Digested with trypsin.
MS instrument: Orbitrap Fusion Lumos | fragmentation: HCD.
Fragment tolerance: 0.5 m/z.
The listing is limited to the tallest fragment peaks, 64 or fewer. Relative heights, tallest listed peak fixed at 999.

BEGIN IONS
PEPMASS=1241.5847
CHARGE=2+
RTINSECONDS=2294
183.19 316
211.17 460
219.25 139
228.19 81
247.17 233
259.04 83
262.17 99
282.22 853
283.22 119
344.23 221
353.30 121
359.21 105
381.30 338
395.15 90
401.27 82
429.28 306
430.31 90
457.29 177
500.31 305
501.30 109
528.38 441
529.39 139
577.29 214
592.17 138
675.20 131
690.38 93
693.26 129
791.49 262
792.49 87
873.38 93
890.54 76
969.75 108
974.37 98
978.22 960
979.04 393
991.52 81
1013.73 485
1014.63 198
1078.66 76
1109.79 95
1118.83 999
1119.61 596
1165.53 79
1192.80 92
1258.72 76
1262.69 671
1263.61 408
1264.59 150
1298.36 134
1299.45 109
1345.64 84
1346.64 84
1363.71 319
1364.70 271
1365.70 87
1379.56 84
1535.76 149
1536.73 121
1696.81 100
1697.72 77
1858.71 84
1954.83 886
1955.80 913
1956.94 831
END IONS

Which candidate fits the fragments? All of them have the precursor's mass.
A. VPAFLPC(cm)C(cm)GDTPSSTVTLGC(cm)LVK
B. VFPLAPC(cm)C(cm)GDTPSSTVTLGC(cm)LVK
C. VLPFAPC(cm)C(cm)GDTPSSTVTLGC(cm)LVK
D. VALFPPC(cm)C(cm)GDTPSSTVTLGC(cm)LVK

B

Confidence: 99%
Peak assignments:
- 359.21: y3
- 577.29: y5
- 690.38: y6
- 791.49: y7
- 890.54: y8
- 991.52: y9
- 1078.66: y10
- 1165.53: y11
- 1262.69: y12
- 1363.71: y13
- 1535.76: y15
- 1696.81: y16
- 1954.83: y18
- 978.22: y18^2
- 1013.73: y19^2
- 1118.83: y21^2
- 247.17: b2
- 344.23: b3
- 457.29: b4
- 528.38: b5
- 228.19: y2-H2O
- 1345.64: y13-H2O
- 219.25: a2
- 429.28: a4
- 500.31: a5
- 529.39: b5 isotope
- 792.49: y7 isotope
- 1263.61: y12 isotope
- 1346.64: y13-H2O isotope
- 1364.70: y13 isotope
- 1536.73: y15 isotope
- 1697.72: y16 isotope
- 1955.80: y18 isotope